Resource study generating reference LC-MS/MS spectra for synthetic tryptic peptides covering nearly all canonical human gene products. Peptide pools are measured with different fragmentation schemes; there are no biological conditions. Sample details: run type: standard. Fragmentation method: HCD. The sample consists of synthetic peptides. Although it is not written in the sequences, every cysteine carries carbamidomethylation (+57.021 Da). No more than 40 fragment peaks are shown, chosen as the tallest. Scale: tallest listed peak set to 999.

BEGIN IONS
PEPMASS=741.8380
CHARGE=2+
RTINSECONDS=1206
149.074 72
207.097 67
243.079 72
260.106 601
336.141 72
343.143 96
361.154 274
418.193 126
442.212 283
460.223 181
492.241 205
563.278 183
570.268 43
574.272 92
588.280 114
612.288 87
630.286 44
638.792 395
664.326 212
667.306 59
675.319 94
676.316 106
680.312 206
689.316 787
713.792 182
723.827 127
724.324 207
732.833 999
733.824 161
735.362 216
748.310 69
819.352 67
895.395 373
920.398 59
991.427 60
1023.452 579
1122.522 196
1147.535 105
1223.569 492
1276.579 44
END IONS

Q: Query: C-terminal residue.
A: Serine, i.e. S.

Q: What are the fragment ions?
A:
| m/z | ion |
|---|---|
| 732.83 | precursor-H2O^2+ |
| 689.32 | b12^2+ |
| 260.11 | b2 |
| 1023.45 | y9 |
| 1223.57 | y11 |
| 638.79 | b11^2+ |
| 895.40 | y8 |
| 442.21 | b4-H2O |
| 361.15 | b3 |
| 735.36 | y7 |
| 664.33 | y6 |
| 680.31 | b12-H2O^2+ |
| 492.24 | y4 |
| 1122.52 | y10 |
| 563.28 | y5 |
| 460.22 | b4 |
| 588.28 | b5 |
| 676.32 | y12^2+ |
| 1147.54 | b10 |
| 343.14 | b3-H2O |
| 574.27 | b10^2+ |
| 612.29 | y11^2+ |
| 243.08 | b2-NH3 |
| 336.14 | y3 |
| 748.31 | b6 |
| 207.10 | y2 |
| 819.35 | b7 |
| 991.43 | b9 |
| 667.31 | y12-H2O^2+ |
| 920.40 | b8 |
| 1276.58 | b11 |
| 570.27 | b5-H2O |

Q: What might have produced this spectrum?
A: MQTVQCATARETS
Confidence in the match: 99%
Also possible: none found